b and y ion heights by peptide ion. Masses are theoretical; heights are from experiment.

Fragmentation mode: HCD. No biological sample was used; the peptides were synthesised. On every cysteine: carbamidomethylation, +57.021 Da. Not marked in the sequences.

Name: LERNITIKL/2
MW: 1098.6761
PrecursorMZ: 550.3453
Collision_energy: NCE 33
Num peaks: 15
132.102 60 y1
243.134 30 b2
260.197 500 y2
364.208 120 b6^2
373.281 40 y3
399.235 50 b3
429.282 20 y7^2
484.798 30 b8^2
493.803 320 y8^2
513.278 60 b4
626.362 130 b5
727.410 639 b6
840.494 999 b7
968.589 70 b8
986.599 30 y8

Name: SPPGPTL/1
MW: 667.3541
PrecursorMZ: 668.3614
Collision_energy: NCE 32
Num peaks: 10
185.092 440 b2
233.150 40 y2
282.145 140 b3
330.202 360 y3
339.166 140 b4
387.224 100 y4
436.219 40 b5
484.277 789 y5
537.267 50 b6
581.329 999 y6

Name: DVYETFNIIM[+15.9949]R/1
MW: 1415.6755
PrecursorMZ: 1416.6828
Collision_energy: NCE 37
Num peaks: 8
175.119 999 y1
215.103 289 b2
378.166 578 b3
507.209 470 b4
608.256 541 b5
755.325 229 b6
869.368 169 b7
982.452 397 b8

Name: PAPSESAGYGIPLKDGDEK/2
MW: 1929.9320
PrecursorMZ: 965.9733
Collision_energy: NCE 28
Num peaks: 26
169.097 40 b2
276.155 100 y2
448.204 90 y4
482.225 50 b5
563.231 80 y5
569.257 30 b6
640.294 40 b7
691.326 40 y6
697.315 30 b8
828.399 80 b17^2
833.402 20 y16^2
860.378 50 b9
881.928 999 y17^2
892.921 40 b18^2
901.463 380 y8
917.447 130 y18^2
1014.547 20 y9
1030.484 180 b11
1071.568 120 y10
1240.621 20 b13
1291.653 90 y12
1362.690 30 y13
1368.716 20 b14
1449.722 50 y14
1483.743 30 b15
1655.791 30 b17

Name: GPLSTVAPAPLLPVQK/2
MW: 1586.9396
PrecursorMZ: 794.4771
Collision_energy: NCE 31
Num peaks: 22
147.113 30 y1
155.081 170 b2
268.166 110 b3
275.171 50 y2
355.198 90 b4
456.245 40 b5
471.293 749 y4
481.805 20 y9^2
517.324 10 y10^2
555.314 60 b6
584.377 90 y5
626.351 60 b7
794.513 260 y7
865.551 40 y8
962.603 999 y9
1004.578 10 b11
1033.641 549 y10
1117.662 30 b12
1132.709 160 y11
1233.757 90 y12
1320.789 80 y13
1433.873 20 y14

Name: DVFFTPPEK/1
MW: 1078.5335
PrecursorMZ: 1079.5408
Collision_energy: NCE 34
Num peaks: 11
147.113 10 y1
215.103 60 b2
276.155 20 y2
362.171 150 b3
373.208 190 y3
470.261 999 y4
509.239 30 b4
571.309 80 y5
610.287 20 b5
718.377 20 y6
865.445 20 y7

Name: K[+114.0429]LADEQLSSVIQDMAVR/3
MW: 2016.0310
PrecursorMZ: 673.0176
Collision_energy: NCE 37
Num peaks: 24
175.119 350 y1
274.187 80 y2
336.172 70 b5^2
345.224 130 y3
356.229 90 b2
400.201 80 b6^2
427.266 100 b3
456.743 40 b7^2
476.265 539 y4
500.259 30 b8^2
542.293 120 b4
591.292 420 y5
671.336 240 b5
719.350 789 y6
771.394 40 b13^2
799.394 679 b6
832.435 999 y7
912.479 110 b7
931.503 260 y8
1018.535 350 y9
1086.543 60 b9
1105.567 340 y10
1185.611 30 b10
1218.651 50 y11

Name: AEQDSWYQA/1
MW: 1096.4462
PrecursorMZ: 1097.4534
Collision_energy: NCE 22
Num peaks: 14
201.087 30 b2
218.114 70 y2
329.146 60 b3
381.177 110 y3
444.173 110 b4
531.205 160 b5
567.256 170 y4
654.288 100 y5
717.284 799 b6
769.315 80 y6
880.347 999 b7
897.374 250 y7
1008.406 749 b8
1026.416 20 y8

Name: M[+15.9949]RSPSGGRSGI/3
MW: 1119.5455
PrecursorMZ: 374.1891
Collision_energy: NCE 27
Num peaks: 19
132.102 50 y1
189.123 10 y2
196.092 50 b3^2
244.618 10 b4^2
273.653 30 y6^2
276.155 10 y3
288.134 30 b5^2
304.144 70 b2
365.696 50 y8^2
391.176 390 b3
423.206 10 b8^2
432.257 20 y4
487.262 60 y10^2
489.278 200 y5
495.233 100 b10^2
546.299 999 y6
575.261 40 b5
633.331 410 y7
730.384 20 y8

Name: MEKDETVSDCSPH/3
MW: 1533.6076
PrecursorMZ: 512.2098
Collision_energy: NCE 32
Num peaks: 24
156.077 210 y1
250.600 50 y4^2
253.130 729 y2
261.090 80 b2
308.113 40 y5^2
340.162 140 y3
351.629 90 y6^2
367.655 100 b6^2
389.185 20 b3
401.163 30 y7^2
417.189 10 b7^2
460.705 10 b8^2
500.192 370 y4
504.212 70 b4
615.219 290 y5
633.255 70 b5
637.770 50 y11^2
690.276 30 b12^2
702.251 999 y6
734.303 340 b6
801.320 80 y7
833.371 40 b7
902.367 20 y8
1146.437 10 y10

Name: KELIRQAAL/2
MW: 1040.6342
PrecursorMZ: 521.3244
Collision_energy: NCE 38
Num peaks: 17
132.102 140 y1
203.139 60 y2
258.145 60 b2
320.711 10 b5^2
371.229 30 b3
384.740 20 b6^2
402.235 20 y4
420.259 40 b7^2
455.777 30 b8^2
484.313 20 b4
558.336 190 y5
671.420 390 y6
768.473 30 b6
784.504 879 y7
839.510 60 b7
910.547 60 b8
913.547 999 y8

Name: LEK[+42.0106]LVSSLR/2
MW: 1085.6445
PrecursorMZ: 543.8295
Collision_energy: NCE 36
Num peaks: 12
175.119 160 y1
243.134 130 b2
288.203 30 y2
375.235 80 y3
413.239 390 b3
422.766 40 y7^2
462.267 569 y4
526.324 40 b4
561.336 819 y5
674.420 999 y6
844.525 729 y7
973.568 200 y8

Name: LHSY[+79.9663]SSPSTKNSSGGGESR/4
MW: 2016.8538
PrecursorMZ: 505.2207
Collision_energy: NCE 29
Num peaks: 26
175.119 50 y1
224.611 60 y4^2
251.150 230 b2
253.122 110 y5^2
262.151 320 y2
281.633 70 y6^2
291.110 20 b4^2
338.182 70 b3
391.194 130 y3
421.869 539 y13^3
448.215 250 y4
489.734 60 y10^2
505.237 999 y5
540.257 130 y11^2
562.258 629 y6
581.212 200 b4
583.773 330 y12^2
632.300 400 y13^2
641.777 20 b11^2
649.290 110 y7
668.244 140 b5
685.293 60 b12^2
736.322 90 y8
755.276 330 b6
850.365 150 y9
978.460 10 y10

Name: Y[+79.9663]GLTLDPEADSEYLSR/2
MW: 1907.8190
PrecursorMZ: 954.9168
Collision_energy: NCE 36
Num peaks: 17
175.119 60 y1
262.151 60 y2
301.058 140 b2
375.235 30 y3
414.142 80 b3
515.190 120 b4
538.298 90 y4
583.770 40 y10^2
667.341 20 y5
754.373 270 y6
869.400 80 y7
940.437 160 y8
1069.480 70 y9
1166.532 999 y10
1281.559 170 y11
1394.643 60 y12
1495.691 30 y13